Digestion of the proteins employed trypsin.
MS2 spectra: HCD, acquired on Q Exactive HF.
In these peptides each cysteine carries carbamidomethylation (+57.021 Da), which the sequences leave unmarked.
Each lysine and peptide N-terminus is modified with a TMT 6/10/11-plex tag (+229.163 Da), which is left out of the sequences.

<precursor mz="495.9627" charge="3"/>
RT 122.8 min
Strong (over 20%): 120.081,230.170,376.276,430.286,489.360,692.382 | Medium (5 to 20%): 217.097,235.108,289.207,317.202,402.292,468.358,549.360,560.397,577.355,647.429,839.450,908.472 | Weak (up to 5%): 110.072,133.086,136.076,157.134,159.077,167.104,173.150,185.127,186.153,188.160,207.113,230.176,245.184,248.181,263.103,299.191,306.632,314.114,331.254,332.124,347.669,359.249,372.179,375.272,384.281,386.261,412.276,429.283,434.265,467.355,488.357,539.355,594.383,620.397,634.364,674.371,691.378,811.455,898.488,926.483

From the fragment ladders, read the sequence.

The neutral mass calculated from the precursor m/z 495.9627 and charge 3+ is 1484.866 Da.

y fragments, read from the C-terminus, starting with one water and one proton (19.018):
y1 376.276: +357.258 = K(+229.16)
y2 489.360: +113.084 = L/I
y3 560.397: +71.037 = A
y4 647.429: +87.032 = S
From the final y ion to the full peptide (MH+): 838.44 = a gap (residues unknown)

b ladder as read from the N-terminus, with a proton (1.007) as the base:
b1 317.202: +316.195 = S with the terminal +229.16
b2 430.286: +113.084 = L/I
b3 577.355: +147.069 = F
b4 692.382: +115.027 = D
b5 839.450: +147.068 = F
b6 926.483: +87.033 = S
MH+ minus water minus the last b ion: 541.38 = a gap (residues unknown)

The matched sequence, SIFDFSALK, has a theoretical mass of 1484.864 Da. Note that the steps do not separate L from I.

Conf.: high
Peak annotations: imm(F) = 120.08; b_4 = 692.38; y_1 = 376.28; y_2 = 489.36; b_2 = 430.29; cleaved tag = 230.17; y_3 = 560.40; b_1 = 317.20; b_3 = 577.36; a_2 = 402.29; b_6-H2O = 908.47; y_4 = 647.43; b_5 = 839.45; int(FS-H2O) = 217.10; a_1 = 289.21; a_3 = 549.36; int(FS) = 235.11; int(AL-CO) = 157.13; b_6 = 926.48; a_5 = 811.46; int(FD) = 263.10; b_2-H2O = 412.28; int(AL) = 185.13; int(SA) = 159.08; y_1-NH3 = 359.25; a_6 = 898.49; y_2^2+ = 245.18; int(FS-CO) = 207.11; b_4-H2O = 674.37